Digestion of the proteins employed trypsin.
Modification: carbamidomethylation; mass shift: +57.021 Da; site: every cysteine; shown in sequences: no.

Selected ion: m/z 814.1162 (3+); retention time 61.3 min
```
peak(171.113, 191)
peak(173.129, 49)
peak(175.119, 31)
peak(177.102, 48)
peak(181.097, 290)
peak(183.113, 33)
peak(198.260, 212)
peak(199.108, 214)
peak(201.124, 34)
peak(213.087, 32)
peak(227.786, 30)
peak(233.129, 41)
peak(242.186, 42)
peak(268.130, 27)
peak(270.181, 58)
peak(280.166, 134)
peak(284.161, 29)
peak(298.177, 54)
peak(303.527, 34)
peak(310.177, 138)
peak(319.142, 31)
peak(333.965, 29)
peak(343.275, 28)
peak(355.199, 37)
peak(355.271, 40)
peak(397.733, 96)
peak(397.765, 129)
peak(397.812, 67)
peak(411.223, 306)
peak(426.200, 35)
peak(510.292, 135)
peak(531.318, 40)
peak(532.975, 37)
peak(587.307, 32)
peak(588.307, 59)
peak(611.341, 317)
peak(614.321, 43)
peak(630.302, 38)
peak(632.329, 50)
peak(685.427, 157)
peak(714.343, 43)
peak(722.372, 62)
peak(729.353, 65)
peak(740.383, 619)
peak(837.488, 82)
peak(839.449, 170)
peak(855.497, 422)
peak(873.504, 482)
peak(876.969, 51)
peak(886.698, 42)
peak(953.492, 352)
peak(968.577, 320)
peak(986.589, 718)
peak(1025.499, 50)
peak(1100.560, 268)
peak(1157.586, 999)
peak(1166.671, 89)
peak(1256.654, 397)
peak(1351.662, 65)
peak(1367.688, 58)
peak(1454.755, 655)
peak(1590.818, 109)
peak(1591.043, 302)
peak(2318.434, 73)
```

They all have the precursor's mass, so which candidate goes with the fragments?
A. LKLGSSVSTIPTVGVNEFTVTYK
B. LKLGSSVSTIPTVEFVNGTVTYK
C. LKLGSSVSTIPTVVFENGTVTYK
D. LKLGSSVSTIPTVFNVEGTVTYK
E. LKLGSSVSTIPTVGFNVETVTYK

Answer: E (LKLGSSVSTIPTVGFNVETVTYK).

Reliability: almost certain
Peak labels: 171.113 -> int LG, 173.129 -> int TV-CO, 181.097 -> int PT-H2O, 183.113 -> int TV-H2O, 199.108 -> int PT, 201.124 -> int TV, 242.186 -> b2, 280.166 -> int PTV-H2O, 298.177 -> int PTV, 310.177 -> y2, 319.142 -> int GFN, 355.199 -> int PTVG, 355.271 -> b3, 411.223 -> y3, 510.292 -> y4, 611.341 -> y5, 685.427 -> b7, 722.372 -> y6-H2O, 740.383 -> y6, 839.449 -> y7, 855.497 -> b9-H2O, 873.504 -> b9, 953.492 -> y8, 968.577 -> b10-H2O, 986.589 -> b10, 1100.560 -> y9, 1157.586 -> y10, 1166.671 -> b12-H2O, 1256.654 -> y11, 1454.755 -> y13